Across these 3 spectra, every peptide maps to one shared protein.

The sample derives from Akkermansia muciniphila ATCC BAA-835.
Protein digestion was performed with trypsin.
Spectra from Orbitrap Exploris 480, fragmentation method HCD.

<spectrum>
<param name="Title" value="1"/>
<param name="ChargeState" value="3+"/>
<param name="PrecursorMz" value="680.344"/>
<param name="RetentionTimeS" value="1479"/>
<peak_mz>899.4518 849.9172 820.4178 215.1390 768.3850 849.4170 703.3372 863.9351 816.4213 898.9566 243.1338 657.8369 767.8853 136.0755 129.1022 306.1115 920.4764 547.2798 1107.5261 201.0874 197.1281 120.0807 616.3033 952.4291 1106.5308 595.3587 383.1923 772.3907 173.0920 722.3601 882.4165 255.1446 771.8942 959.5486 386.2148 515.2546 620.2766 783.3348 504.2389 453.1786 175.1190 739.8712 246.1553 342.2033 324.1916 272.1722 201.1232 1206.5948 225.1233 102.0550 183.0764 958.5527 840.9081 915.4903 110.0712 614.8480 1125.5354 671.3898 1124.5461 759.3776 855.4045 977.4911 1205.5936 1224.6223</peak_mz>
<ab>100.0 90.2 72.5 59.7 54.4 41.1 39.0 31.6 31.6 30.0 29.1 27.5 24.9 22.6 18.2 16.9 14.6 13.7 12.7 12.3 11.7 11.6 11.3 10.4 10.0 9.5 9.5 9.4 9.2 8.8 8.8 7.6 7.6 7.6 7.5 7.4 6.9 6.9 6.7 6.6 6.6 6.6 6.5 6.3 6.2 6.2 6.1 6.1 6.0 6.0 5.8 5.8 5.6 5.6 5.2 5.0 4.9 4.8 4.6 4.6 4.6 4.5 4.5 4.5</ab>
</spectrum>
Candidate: EIVYGYRNEVLSTENPR
Certainty: 99%
Other possibilities: nothing close
Peak labels: y1 (175.1190), y2 (272.1722), y3 (386.2148), y4 (515.2546), y5 (616.3033), y6 (703.3372), y7 (816.4213), y8 (915.4903), y11++ (657.8369), y13++ (767.8853), y14++ (849.4170), y15++ (898.9566), b2 (243.1338), b3 (342.2033), b9 (1124.5461), y2-NH3 (255.1446), y13-NH3++ (759.3776), y14-NH3++ (840.9081), b2-H2O (225.1233), b3-H2O (324.1916), b8-H2O (977.4911), b9-H2O (1106.5308), b10-H2O (1205.5936), a1 (102.0550), a2 (215.1390), internal LS (201.1232), Y immonium (136.0755), b9-H2O iso1 (1107.5261), b10-H2O iso1 (1206.5948)

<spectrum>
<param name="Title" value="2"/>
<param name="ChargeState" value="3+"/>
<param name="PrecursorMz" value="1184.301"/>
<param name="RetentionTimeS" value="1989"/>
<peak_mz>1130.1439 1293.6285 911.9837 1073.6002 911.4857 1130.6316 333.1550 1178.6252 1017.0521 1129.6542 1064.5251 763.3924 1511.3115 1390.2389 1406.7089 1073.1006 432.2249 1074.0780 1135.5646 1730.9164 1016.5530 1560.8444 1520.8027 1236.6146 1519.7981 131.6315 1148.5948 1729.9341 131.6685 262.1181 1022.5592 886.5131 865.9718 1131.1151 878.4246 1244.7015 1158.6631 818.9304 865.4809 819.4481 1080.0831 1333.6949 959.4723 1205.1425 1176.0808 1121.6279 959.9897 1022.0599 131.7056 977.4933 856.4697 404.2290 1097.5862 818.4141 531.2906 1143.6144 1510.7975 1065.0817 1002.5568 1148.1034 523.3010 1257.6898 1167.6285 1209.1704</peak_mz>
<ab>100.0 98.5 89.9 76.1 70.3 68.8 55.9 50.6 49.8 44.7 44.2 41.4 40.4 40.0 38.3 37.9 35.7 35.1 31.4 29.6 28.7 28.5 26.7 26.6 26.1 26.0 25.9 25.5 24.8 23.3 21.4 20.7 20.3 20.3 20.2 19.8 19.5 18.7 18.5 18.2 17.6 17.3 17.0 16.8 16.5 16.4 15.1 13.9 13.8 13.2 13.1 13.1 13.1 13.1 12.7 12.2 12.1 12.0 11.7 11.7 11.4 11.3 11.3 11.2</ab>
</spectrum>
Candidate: FNAVVNKIQELHDKGQPILIGTASVDASETLSR
Certainty: 99%
Other possibilities: nothing close
Peak labels: y7 (763.3924), y8 (878.4246), y9 (977.4933), y10 (1064.5251), y11 (1135.5646), y12 (1236.6146), y13 (1293.6285), y14 (1406.7089), y15 (1519.7981), y17 (1729.9341), y17++ (865.4809), y20++ (1022.0599), y22++ (1148.1034), y28++ (1510.7975), b2 (262.1181), b3 (333.1550), b4 (432.2249), b5 (531.2906), b8 (886.5131), b10 (1143.6144), b14++ (818.9304), b16++ (911.4857), b18++ (1016.5530), b19++ (1073.1006), b20++ (1129.6542), y9-H2O (959.4723), y17-H2O++ (856.4697), a4 (404.2290), precursor-NH3+++ (1178.6252), b16++ iso1 (911.9837), b18++ iso1 (1017.0521), y20++ iso1 (1022.5592), b19++ iso1 (1073.6002), y28++ iso1 (1511.3115), y15 iso1 (1520.8027)

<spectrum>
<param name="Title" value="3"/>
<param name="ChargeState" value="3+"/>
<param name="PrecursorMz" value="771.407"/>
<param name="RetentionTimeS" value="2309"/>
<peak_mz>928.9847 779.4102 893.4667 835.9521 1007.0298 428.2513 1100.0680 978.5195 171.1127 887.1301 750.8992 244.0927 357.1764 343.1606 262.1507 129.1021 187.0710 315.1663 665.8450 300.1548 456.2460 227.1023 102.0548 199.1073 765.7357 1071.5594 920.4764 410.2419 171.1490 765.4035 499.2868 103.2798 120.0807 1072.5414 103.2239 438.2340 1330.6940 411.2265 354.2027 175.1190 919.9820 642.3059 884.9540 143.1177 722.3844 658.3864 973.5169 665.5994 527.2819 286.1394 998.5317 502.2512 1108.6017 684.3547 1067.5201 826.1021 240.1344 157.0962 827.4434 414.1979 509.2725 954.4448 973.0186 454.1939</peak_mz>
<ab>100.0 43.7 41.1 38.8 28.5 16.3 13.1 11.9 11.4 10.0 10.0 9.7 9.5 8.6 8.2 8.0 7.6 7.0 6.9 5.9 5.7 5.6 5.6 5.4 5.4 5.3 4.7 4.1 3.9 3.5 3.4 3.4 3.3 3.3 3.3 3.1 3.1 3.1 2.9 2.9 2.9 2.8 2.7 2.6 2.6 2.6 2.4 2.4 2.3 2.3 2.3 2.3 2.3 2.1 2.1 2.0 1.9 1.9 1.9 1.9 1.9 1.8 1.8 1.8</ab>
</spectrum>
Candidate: LGEGVADLGGLFVLGTERHESR
Certainty: 99%
Other possibilities: nothing close
Peak labels: y1 (175.1190), y2 (262.1507), y5 (684.3547), y11 (1330.6940), y11++ (665.8450), y12++ (722.3844), y13++ (750.8992), y14++ (779.4102), y15++ (835.9521), y16++ (893.4667), y17++ (928.9847), y18++ (978.5195), y19++ (1007.0298), y20++ (1071.5594), y21++ (1100.0680), b2 (171.1127), b3 (300.1548), b4 (357.1764), b5 (456.2460), b6 (527.2819), b7 (642.3059), y8-NH3 (954.4448), y9-NH3 (1067.5201), y15-NH3++ (827.4434), y16-NH3++ (884.9540), y17-H2O++ (919.9820), y17-NH3++ (920.4764), b5-H2O (438.2340), b6-H2O (509.2725), a2 (143.1177), a5 (428.2513), a6 (499.2868), precursor-H2O+++ (765.4035), precursor-NH3+++ (765.7357), internal GV-CO (129.1021), internal GV (157.0962), internal GE (187.0710), internal GEG (244.0927), internal EGV (286.1394), internal GEGV (343.1606), E immonium (102.0548), F immonium (120.0807)

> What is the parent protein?
Protein translocase subunit SecA (secA, B2UPV6).

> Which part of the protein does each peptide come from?
FNAVVNKIQELHDKGQPILIGTASVDASETLSR (608-640), LGEGVADLGGLFVLGTERHESR (688-709), EIVYGYRNEVLSTENPR (802-818).

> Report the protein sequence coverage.
A total of 72 of 1117 residues (6%).